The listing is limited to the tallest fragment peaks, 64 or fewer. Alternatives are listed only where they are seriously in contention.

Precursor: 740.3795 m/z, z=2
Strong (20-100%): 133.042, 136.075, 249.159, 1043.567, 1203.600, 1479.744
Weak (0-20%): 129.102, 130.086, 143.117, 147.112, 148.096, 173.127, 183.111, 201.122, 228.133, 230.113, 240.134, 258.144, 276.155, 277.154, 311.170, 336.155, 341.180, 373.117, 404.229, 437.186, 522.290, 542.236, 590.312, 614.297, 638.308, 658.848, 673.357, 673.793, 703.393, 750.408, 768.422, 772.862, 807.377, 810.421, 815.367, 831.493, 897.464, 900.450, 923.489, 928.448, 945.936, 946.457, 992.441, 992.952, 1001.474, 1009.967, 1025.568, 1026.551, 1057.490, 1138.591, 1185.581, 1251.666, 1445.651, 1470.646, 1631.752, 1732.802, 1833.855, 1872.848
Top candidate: YIC[+57.0215]PDKINSIEK
Estimated confidence: 0.99
Runners-up: none close
Formula: C65H106N16O21S | Theoretical neutral mass: 1478.7439 Da | Mass error: +0.4 ppm | Bond coverage: 8 of 11 | From protein: E3 ubiquitin-protein ligase DTX3L (DTX3L, Q8TDB6) | Position in protein: 248-259 | Species: Homo sapiens | Order taken from the database: P4-D5, N8-I10
Interpreted peaks: y1 +K = 147.11; y2 +E = 276.16; y5 +NSI = 590.31; y6 +I = 703.39; y7 +K = 831.49; y9 +PD = 1043.57; y9(2+) = 522.29; y10 +C[+57.0215] = 1203.60; y11(2+) +I = 658.85; b2 +YI = 277.15; b3 +C[+57.0215] = 437.19; y1-H2O = 129.10; y1-NH3 = 130.09; y2-H2O = 258.14; y9-H2O = 1025.57; y9-NH3 = 1026.55; y10-H2O = 1185.58; a2 = 249.16; p = 1479.74; internal SI-CO = 173.13; internal SI-H2O = 183.11; internal SI = 201.12; internal IN = 228.13; internal PDK = 341.18; internal C[+57.0215]PD = 373.12; C(cam) immonium = 133.04; Y immonium = 136.08

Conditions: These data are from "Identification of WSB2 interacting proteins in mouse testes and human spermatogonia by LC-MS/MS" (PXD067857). Species listed for the study: Homo sapiens and Mus musculus. Sample details: material: spermatogonia cell line lysate; treatment: anti-WSB2 pull-down. Enzyme used for proteolysis: trypsin. Spectra were acquired on Orbitrap Fusion Lumos. Multiply charged fragments may be listed at their singly charged m/z, since the data were charge-deconvoluted.